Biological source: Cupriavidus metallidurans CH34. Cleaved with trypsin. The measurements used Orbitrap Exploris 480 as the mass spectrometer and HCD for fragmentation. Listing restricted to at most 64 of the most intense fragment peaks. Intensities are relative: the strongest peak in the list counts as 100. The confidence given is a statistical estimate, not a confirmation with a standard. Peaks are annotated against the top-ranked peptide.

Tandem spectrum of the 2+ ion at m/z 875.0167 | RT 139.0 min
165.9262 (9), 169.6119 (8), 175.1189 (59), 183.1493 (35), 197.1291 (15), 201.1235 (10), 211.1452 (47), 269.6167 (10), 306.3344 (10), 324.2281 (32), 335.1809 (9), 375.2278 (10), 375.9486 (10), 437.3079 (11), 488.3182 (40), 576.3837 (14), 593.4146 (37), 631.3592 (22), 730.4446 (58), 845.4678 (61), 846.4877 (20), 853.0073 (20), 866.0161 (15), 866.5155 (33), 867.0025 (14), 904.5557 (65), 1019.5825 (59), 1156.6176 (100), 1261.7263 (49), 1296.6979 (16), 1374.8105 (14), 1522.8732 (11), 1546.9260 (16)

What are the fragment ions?
y1 +R: 175.1189
y3 +TV: 375.2278
y4 +L: 488.3182
y6 +LE: 730.4446
y7 +D: 845.4678
y10 +PVD: 1156.6176
b2 +PI: 211.1452
b3 +L: 324.2281
b4 +L: 437.3079
b5 +R: 593.4146
b8 +PVD: 904.5557
b9 +D: 1019.5825
b11 +LE: 1261.7263
b11^2: 631.3592
b12 +L: 1374.8105
b5-17: 576.3837
a2: 183.1493
precursor-18^2: 866.0161
precursor-17^2: 866.5155
int PV: 197.1291
int TV: 201.1235

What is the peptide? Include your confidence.
1) PILLRPVDDLELTVR, 99%

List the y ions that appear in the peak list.
y1, y3, y4, y6, y7 and y10.

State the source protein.
DNA-directed RNA polymerase subunit alpha (rpoA, Q1LI63), residues 249 to 263.

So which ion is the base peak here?
That peak, m/z 1156.6176, is y10: the last 10 residues (PVDDLELTVR), charge 1+.